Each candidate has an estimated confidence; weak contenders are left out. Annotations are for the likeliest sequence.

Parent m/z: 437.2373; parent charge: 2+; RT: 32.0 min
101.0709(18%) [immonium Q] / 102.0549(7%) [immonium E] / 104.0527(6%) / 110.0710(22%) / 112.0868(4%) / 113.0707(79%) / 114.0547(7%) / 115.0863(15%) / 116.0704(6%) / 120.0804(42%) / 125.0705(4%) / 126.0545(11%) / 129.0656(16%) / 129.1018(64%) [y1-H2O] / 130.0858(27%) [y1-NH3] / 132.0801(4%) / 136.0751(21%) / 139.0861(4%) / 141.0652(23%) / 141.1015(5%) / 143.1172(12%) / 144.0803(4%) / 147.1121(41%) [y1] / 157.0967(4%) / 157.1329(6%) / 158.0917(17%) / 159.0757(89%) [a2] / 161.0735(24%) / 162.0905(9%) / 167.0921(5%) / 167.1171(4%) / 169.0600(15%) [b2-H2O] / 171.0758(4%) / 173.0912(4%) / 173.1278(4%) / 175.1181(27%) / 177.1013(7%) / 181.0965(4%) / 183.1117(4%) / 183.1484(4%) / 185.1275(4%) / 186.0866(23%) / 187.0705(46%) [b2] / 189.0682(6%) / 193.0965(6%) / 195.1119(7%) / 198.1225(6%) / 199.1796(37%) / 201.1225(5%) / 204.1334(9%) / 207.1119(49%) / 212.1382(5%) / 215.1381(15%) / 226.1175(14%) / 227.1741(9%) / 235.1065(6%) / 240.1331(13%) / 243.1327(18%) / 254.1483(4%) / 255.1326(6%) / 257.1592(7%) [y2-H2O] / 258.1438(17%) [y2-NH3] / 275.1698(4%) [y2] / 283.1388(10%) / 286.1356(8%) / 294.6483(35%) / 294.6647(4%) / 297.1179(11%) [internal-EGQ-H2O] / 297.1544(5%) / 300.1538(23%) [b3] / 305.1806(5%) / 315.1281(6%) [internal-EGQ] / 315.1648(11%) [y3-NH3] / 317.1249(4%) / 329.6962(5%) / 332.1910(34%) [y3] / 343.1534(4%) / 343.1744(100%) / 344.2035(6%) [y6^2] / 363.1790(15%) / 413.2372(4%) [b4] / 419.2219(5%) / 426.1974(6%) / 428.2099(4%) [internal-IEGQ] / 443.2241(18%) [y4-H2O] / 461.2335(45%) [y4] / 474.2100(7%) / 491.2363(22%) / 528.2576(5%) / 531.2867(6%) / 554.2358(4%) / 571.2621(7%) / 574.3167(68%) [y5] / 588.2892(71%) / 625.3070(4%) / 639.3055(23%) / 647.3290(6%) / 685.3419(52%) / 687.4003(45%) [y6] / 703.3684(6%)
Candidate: DALIEGQK
How sure: confident
Competing matches: none
PTMs: none
Molecular formula: C37H64N10O14
Precursor error: -0.3 ppm
Backbone bonds with an ion: 6 of 7
Source protein: Eukaryotic translation initiation factor 2 subunit 1 (bma-eif-2alpha, A0A0H5S325)
Position in protein: 208-215
Protein's organism: Brugia malayi
Precursor neutral mass: 872.460 Da
Residues the ladder does not order: D1-A2

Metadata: Species of origin: Brugia malayi. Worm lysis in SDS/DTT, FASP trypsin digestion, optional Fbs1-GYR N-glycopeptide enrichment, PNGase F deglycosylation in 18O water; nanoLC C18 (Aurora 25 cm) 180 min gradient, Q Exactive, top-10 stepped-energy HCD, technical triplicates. Recorded for this sample: material: microfilariae; time: microfilariae; treatment: PNGase F deglycosylation in 18O water; extract: total tryptic peptides (no enrichment). Digest: trypsin. The spectra come from Q Exactive, and fragmentation was by HCD.